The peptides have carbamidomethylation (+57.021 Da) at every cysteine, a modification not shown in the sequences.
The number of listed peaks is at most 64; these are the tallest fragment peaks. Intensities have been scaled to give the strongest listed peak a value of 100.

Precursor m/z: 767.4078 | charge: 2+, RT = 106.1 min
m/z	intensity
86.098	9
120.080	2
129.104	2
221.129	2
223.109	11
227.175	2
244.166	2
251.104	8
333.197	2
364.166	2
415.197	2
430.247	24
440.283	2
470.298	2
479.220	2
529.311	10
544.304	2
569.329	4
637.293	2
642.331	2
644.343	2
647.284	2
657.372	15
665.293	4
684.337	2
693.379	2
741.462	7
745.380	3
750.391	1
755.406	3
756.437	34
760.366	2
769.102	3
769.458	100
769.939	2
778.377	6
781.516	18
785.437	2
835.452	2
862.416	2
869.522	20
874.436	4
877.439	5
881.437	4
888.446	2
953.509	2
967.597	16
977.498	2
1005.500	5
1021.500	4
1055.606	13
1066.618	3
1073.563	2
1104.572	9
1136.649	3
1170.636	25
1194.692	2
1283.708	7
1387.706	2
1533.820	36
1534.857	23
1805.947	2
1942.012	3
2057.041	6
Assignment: SYIDWLVQVPWK
Assignment confidence: tentative, 50%
Other candidates: SYLDWLVQVPWK (tentative, 50%)
Leucine and isoleucine cannot be told apart here.
Peaks accounted for, taking the likeliest candidate: 86.098 -> L/I immonium, 129.104 -> y1-H2O+, 223.109 -> a2+, 251.104 -> b2+, 333.197 -> y2+, 415.197 -> int IDW, 430.247 -> y3+, 440.283 -> int LVQV, 479.220 -> b4+, 529.311 -> y4+, 647.284 -> b5-H2O+, 657.372 -> y5+, 665.293 -> b5+, 756.437 -> y6+, 760.366 -> b6-H2O+, 778.377 -> b6+, 869.522 -> y7+, 877.439 -> b7+, 1005.500 -> b8+, 1055.606 -> y8+, 1104.572 -> b9+, 1170.636 -> y9+, 1283.708 -> y10+, 1387.706 -> b11+, 1533.820 -> prec+

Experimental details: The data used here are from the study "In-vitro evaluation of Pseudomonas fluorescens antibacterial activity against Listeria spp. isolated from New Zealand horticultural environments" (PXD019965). Sample source (organism): Pseudomonas fluorescens. The sample: material: cells; medium: BHI broth; time: 24 h growth; extract: whole-cell lysate, tryptic digest. The protease here was trypsin. Measured on TripleTOF 6600.